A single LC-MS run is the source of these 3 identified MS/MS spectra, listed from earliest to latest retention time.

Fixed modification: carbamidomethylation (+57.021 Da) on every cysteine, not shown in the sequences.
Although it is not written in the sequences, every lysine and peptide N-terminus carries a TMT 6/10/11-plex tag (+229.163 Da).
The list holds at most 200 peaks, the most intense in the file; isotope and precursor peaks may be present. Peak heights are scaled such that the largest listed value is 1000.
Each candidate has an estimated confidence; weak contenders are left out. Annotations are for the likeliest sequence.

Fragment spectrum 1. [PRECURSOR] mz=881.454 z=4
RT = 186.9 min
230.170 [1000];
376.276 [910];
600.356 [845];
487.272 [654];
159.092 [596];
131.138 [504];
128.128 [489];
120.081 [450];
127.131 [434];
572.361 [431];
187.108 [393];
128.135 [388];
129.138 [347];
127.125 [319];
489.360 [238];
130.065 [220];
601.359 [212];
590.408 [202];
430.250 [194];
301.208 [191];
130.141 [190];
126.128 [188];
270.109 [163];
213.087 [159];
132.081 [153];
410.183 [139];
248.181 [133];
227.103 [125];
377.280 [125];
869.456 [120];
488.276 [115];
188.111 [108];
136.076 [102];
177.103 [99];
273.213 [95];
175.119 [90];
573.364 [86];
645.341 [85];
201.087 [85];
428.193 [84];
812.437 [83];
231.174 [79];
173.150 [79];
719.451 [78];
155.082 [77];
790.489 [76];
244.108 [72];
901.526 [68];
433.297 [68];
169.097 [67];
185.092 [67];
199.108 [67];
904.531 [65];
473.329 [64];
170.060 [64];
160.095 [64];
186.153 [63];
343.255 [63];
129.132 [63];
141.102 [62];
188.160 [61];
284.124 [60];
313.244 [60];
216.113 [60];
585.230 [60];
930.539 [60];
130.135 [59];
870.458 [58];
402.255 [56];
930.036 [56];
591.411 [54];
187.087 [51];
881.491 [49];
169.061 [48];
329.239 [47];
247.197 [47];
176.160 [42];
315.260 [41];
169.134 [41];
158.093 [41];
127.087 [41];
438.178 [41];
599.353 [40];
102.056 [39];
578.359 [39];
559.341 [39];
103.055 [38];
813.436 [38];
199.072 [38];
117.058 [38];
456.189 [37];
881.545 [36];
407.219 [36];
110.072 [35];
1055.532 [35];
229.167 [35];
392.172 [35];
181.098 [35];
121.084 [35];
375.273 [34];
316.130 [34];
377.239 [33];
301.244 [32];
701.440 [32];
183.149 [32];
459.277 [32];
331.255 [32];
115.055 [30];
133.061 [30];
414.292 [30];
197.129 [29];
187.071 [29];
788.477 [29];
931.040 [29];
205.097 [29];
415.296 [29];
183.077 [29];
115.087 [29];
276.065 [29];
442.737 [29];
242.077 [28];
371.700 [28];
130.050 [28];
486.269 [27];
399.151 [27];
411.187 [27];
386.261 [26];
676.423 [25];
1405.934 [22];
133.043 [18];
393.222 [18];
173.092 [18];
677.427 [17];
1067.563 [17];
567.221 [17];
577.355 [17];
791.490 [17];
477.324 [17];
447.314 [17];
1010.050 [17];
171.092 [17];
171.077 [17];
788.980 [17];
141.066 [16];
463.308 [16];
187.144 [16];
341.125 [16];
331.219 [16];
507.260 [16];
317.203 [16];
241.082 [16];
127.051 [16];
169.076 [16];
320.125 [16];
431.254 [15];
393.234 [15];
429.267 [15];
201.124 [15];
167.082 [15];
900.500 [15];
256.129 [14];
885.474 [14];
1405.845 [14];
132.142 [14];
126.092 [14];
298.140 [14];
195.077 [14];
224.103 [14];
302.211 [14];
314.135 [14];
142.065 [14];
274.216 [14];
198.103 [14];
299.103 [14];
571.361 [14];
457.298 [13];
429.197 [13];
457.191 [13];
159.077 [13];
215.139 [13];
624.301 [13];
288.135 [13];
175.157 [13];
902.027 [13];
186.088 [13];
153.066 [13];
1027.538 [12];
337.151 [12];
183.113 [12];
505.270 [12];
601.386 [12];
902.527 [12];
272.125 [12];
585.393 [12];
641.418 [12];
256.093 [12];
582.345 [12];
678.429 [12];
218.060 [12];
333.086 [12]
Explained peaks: y1 +K = 376.276; y2 +I = 489.360; y3 +T = 590.408; y4 +E = 719.451; y5 +A = 790.489; y6 +N = 904.531; y10++ = 788.477; y12++ +PE = 901.526; y13++ +G = 930.036; y14++ +C = 1010.050; y15++ +D = 1067.563; b1 +A = 301.208; b2 +E = 430.250; b3 +G = 487.272; b4 +I = 600.356; b6 +PD = 812.437; b7 +G = 869.456; b8 +W = 1055.532; y4-H2O = 701.440; b4-H2O = 582.345; a1 = 273.213; a2 = 402.255; a3 = 459.277; a4 = 572.361; a8 = 1027.538; int. GP-CO = 127.087; int. GP = 155.082; int. NA-CO = 158.093; int. EG-CO = 159.077; int. EG-H2O = 169.061; int. AE-CO = 173.092; int. GF-CO = 177.103; int. AE-H2O = 183.077; int. PD-CO = 185.092; int. NA = 186.088; int. EG = 187.071; int. TI-CO = 187.144; int. TI-H2O = 197.129; int. PE-CO = 199.108; int. AE = 201.087; int. GF = 205.097; int. PD = 213.087; int. TI = 215.139; int. GW-CO = 216.113; int. CG = 218.060; int. PE = 227.103; int. GW = 244.108; int. PDG = 270.109; int. DC = 276.065; int. GPE = 284.124; int. WE-CO = 288.135; int. PES = 314.135; int. WE = 316.130; int. GFD = 320.125; int. DCG = 333.086; int. PDGW = 456.189; int. SNK = 559.341; int. PDGWE = 585.230; int. NKL = 585.393; imm(E) = 102.056; imm(F) = 120.081; imm(C(cam)) = 133.043; imm(W) = 159.092; tag ion = 230.170; reporter = 126.128; reporter = 127.125; reporter = 127.131; reporter = 128.128; reporter = 128.135; reporter = 129.132; reporter = 129.138; reporter = 130.135; reporter = 130.141; reporter = 131.138; imm(F) M+1 = 121.084; reporter M+1 = 132.142; imm(W) M+1 = 160.095; tag ion M+1 = 231.174; a1 M+1 = 274.216; b1 M+1 = 302.211; y1 M+1 = 377.280; b2 M+1 = 431.254; int. PDGW M+1 = 457.191; b3 M+1 = 488.276; a4 M+1 = 573.364; y3 M+1 = 591.411; b4 M+1 = 601.359; y10++ M+1 = 788.980; y5 M+1 = 791.490; b6 M+1 = 813.436; b7 M+1 = 870.458; y12++ M+1 = 902.027; y12++ M+2 = 902.527; y13++ M+1 = 930.539; y13++ M+2 = 931.040
Peptide call: AEGIPDGWEGFDCGPESNKLNAETIK picked at isotope +1
Estimated confidence: secure, 99%
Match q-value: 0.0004

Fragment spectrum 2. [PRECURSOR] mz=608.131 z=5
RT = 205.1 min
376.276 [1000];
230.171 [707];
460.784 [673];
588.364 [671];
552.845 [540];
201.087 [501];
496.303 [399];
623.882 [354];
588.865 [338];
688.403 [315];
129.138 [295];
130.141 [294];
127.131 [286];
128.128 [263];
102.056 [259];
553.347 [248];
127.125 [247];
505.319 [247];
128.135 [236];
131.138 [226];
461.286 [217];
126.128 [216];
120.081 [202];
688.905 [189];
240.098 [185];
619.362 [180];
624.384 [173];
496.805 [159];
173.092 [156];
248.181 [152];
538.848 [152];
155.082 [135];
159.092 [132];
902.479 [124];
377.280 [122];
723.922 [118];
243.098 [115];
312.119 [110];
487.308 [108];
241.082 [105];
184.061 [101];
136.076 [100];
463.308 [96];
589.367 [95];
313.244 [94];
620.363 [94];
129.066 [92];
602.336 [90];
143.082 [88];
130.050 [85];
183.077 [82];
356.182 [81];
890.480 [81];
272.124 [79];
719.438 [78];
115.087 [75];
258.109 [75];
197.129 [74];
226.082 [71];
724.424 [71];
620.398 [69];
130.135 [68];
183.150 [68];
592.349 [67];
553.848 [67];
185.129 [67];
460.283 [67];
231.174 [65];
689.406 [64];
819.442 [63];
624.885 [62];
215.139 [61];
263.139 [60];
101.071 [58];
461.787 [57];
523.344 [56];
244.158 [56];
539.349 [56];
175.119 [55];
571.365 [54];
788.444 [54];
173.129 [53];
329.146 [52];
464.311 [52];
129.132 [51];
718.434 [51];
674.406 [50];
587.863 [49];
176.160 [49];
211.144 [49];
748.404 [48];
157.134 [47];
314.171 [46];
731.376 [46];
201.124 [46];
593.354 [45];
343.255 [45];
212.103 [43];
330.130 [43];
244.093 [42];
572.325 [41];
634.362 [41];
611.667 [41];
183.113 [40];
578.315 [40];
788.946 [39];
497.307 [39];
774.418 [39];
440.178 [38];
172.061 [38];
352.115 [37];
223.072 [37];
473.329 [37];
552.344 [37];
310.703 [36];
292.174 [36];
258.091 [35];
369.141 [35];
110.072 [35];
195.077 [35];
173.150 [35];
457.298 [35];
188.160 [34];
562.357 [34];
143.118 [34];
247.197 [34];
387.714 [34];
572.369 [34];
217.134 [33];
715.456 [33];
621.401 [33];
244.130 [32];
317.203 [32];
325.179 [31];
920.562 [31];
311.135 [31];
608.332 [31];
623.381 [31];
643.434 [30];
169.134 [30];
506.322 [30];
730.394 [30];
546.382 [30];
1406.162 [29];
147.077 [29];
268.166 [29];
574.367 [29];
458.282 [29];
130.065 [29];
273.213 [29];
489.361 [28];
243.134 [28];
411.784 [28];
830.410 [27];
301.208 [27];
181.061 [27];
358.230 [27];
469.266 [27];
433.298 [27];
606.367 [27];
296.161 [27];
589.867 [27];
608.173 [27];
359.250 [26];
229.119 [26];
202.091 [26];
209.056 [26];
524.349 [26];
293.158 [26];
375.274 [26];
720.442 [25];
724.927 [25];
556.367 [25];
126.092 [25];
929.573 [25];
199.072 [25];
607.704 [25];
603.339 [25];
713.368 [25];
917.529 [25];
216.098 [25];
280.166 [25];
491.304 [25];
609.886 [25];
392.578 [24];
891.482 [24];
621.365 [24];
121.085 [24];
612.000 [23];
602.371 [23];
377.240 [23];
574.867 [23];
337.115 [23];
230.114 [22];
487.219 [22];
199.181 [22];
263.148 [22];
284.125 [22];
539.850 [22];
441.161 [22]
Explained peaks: y1 +K = 376.276; y2 +E = 505.319; y3 +N = 619.362; y4 +E = 748.404; y5 +A = 819.442; y6 +A = 890.480; b1 +F = 377.240; b4 +KAD = 920.562; b4++ = 460.784; b5++ +A = 496.303; b6++ +L = 552.845; b7++ +A = 588.364; b8++ +A = 623.882; b9++ +E = 688.403; b10++ +A = 723.922; b11++ +E = 788.444; y1-NH3 = 359.250; y2-H2O = 487.308; y2-H2O++ = 244.158; y4-H2O = 730.394; y4-NH3 = 731.376; int. AA-CO = 115.087; int. AA = 143.082; int. AL-CO = 157.134; int. AE-CO = 173.092; int. AE-H2O = 183.077; int. AL = 185.129; int. AE = 201.087; int. EI-CO = 215.139; int. EN-CO = 216.098; int. EN-H2O = 226.082; int. EQ-CO = 230.114; int. EQ-H2O = 240.098; int. EI = 243.134; int. EN = 244.093; int. EQ = 258.109; int. AAE = 272.124; int. AEI-H2O = 296.161; int. AEQ-H2O = 311.135; int. EAE-H2O = 312.119; int. AEI = 314.171; int. AEQ = 329.146; int. EAE = 330.130; imm(Q) = 101.071; imm(E) = 102.056; imm(F) = 120.081; tag ion = 230.171; reporter = 126.128; reporter = 127.125; reporter = 127.131; reporter = 128.128; reporter = 128.135; reporter = 129.132; reporter = 129.138; reporter = 130.135; reporter = 130.141; reporter = 131.138; imm(F) M+1 = 121.085; int. AE M+1 = 202.091; tag ion M+1 = 231.174; y1 M+1 = 377.280; b4++ M+1 = 461.286; b4++ M+2 = 461.787; b5++ M+1 = 496.805; b5++ M+2 = 497.307; y2 M+1 = 506.322; b6++ M+1 = 553.347; b6++ M+2 = 553.848; b7++ M+1 = 588.865; b7++ M+2 = 589.367; b7++ M+3 = 589.867; y3 M+1 = 620.363; y3 M+2 = 621.365; b8++ M+1 = 624.384; b8++ M+2 = 624.885; b9++ M+1 = 688.905; b9++ M+2 = 689.406; b10++ M+1 = 724.424; b10++ M+2 = 724.927; b11++ M+1 = 788.946; y6 M+1 = 891.482
Peptide call: FKADALAAEAEQEAEIAAENEK picked at isotope +1
Estimated confidence: secure, 99%
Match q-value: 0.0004 | Species: Emiliania huxleyi

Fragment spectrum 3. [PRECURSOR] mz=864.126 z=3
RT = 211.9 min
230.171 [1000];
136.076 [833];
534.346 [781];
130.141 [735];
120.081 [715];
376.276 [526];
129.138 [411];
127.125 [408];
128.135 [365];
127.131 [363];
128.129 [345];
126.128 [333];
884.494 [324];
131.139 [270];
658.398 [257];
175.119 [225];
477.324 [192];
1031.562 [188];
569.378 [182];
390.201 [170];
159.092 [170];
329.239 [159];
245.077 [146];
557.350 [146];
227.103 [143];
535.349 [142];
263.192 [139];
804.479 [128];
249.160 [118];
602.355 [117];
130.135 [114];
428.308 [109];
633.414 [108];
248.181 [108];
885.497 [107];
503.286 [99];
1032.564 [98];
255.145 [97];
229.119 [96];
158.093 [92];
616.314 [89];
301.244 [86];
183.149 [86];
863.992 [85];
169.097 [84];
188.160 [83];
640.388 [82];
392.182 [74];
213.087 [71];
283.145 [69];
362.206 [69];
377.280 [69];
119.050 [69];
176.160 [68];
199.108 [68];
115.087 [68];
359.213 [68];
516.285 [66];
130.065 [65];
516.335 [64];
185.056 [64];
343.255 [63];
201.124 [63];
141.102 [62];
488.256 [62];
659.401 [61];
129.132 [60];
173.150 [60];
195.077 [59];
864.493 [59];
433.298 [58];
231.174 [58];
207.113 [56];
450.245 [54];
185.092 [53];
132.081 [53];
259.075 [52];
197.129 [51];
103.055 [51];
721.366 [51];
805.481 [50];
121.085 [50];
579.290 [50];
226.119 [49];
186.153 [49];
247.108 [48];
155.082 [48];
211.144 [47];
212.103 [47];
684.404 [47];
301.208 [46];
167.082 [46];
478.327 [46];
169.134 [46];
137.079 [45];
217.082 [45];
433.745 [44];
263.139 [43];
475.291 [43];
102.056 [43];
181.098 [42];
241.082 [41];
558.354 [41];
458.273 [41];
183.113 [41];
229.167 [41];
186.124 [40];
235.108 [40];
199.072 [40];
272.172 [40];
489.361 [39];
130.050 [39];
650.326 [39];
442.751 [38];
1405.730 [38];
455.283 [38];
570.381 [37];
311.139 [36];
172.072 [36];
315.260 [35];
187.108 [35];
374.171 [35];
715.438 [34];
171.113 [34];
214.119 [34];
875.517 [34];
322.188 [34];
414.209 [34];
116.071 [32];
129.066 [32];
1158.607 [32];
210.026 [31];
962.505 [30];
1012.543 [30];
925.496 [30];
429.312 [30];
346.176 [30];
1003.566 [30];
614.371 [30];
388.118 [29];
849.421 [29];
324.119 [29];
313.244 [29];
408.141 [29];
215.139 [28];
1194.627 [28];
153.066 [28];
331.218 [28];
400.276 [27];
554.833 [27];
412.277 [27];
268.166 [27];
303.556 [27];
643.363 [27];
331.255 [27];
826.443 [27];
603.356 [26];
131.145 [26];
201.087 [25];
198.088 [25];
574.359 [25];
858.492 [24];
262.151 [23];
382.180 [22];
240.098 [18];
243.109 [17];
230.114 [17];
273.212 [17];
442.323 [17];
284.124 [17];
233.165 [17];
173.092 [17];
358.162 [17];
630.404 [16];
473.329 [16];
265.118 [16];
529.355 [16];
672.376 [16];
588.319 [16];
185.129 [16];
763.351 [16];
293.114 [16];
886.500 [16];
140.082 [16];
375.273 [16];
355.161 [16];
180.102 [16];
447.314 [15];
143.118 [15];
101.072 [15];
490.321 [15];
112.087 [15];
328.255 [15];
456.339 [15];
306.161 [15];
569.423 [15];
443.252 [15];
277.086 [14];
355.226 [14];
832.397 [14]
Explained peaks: y1 +K = 376.276; y2 +T = 477.324; y3 +G = 534.346; y4 +V = 633.414; y6 +GN = 804.479; y7 +A = 875.517; b1 +V = 329.239; b2 +V = 428.308; b3 +E = 557.350; b4 +T = 658.398; b6 +PE = 884.494; b7 +F = 1031.562; b8 +Y = 1194.627; y3-H2O = 516.335; y7-NH3 = 858.492; b4-H2O = 640.388; a1 = 301.244; a3 = 529.355; a4 = 630.404; a7 = 1003.566; int. AG-CO = 101.072; int. AG = 129.066; int. TP-CO = 171.113; int. GN = 172.072; int. TP-H2O = 181.098; int. NV-CO = 186.124; int. TP = 199.108; int. VE-CO = 201.124; int. YA-CO = 207.113; int. NV = 214.119; int. DE-CO = 217.082; int. PE = 227.103; int. VE = 229.119; int. YA = 235.108; int. AGN = 243.109; int. DE = 245.077; int. EY-CO = 265.118; int. FY-CO = 283.145; int. EY = 293.114; int. FY = 311.139; int. IDE = 358.162; int. PEF = 374.171; int. YID = 392.182; int. DEY = 408.141; imm(E) = 102.056; imm(F) = 120.081; imm(Y) = 136.076; tag ion = 230.171; reporter = 126.128; reporter = 127.125; reporter = 127.131; reporter = 128.129; reporter = 128.135; reporter = 129.132; reporter = 129.138; reporter = 130.135; reporter = 130.141; reporter = 131.139; reporter = 131.145; imm(F) M+1 = 121.085; imm(Y) M+1 = 137.079; tag ion M+1 = 231.174; y1 M+1 = 377.280; b2 M+1 = 429.312; y2 M+1 = 478.327; y3 M+1 = 535.349; b3 M+1 = 558.354; b4 M+1 = 659.401; y6 M+1 = 805.481; b6 M+1 = 885.497; b6 M+2 = 886.500; b7 M+1 = 1032.564
Peptide call: VVETPEFYIDEYAGNVGTK picked at isotope +1
Estimated confidence: secure, 99%
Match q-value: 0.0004

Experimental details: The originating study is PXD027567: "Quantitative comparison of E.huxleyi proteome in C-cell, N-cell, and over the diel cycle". Organism(s): Emiliania huxleyi. Proteins were digested with trypsin. Fragmentation was carried out by HCD, with Q Exactive HF as the instrument.